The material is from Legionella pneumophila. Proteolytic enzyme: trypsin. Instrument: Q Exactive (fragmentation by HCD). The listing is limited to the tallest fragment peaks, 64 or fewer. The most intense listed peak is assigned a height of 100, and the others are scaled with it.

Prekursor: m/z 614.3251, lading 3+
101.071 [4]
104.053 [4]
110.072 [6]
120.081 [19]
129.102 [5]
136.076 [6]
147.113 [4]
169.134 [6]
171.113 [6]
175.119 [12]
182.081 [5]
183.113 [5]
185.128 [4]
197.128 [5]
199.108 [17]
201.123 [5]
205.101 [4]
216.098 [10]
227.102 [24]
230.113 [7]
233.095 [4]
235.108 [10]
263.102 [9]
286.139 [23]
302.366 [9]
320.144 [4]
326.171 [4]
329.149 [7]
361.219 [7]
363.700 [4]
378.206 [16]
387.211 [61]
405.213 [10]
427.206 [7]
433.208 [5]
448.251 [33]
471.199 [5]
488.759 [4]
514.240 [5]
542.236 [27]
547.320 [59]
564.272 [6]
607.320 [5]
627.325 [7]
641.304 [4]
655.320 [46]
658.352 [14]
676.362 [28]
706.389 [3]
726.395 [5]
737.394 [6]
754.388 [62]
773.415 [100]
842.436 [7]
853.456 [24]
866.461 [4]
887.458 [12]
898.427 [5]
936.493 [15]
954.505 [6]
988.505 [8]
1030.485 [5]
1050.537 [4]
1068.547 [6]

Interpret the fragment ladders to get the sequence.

The precursor ion (m/z 614.3251, charge 3+) has a neutral mass of 1839.953 Da.

y ions in order from the C-terminus, measured from water plus a proton (19.018):
y1 175.119: +156.101 = R
y3 361.219: +186.100 = a gap that fits S + V (order open)
y4 448.251: +87.032 = S
y5 547.320: +99.069 = V
y6 676.362: +129.042 = E
y7 773.415: +97.053 = P
y8 887.458: +114.043 = N
y9 988.505: +101.047 = T
Intact peptide (MH+) less the final y ion: 852.46 = unidentified residues

b series (read from the N-terminus; start 1.007, a proton):
b? 471.199: +470.192 = unidentified residues
b? 542.236: +71.037 = A
b? 655.320: +113.084 = L/I
b? 754.388: +99.068 = V
b? 853.456: +99.068 = V
b? 954.505: +101.049 = T
b? 1068.547: +114.042 = N

The steps fix <gap 470.192>ALVVTNPEVS<gap 186.100>R, where a mass stands for residues that they leave open. Leu and Ile weigh the same, so both are written L.

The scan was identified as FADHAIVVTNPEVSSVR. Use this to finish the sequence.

- FADH: calculated 470.191, observed 470.192
- SV: calculated 186.100, observed 186.100
Whole peptide: calculated 1839.948 Da, measured 1839.953.

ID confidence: 99%
Fragment matches: 110.072 = Imm-H, 120.081 = Imm-F, 175.119 = y1, 183.113 = int. VT-H2O, 185.128 = int. AI, 199.108 = int. PE-CO, 201.123 = int. VT, 216.098 = int. TN, 227.102 = int. PE, 326.171 = int. PEV, 361.219 = y3, 378.206 = y7-H2O++, 387.211 = y7++, 448.251 = y4, 471.199 = b4, 514.240 = a5, 542.236 = b5, 547.320 = y5, 627.325 = a6, 655.320 = b6, 658.352 = y6-H2O, 676.362 = y6, 726.395 = a7, 754.388 = b7, 773.415 = y7, 853.456 = b8, 887.458 = y8, 936.493 = b9-H2O, 954.505 = b9, 988.505 = y9, 1050.537 = b10-H2O, 1068.547 = b10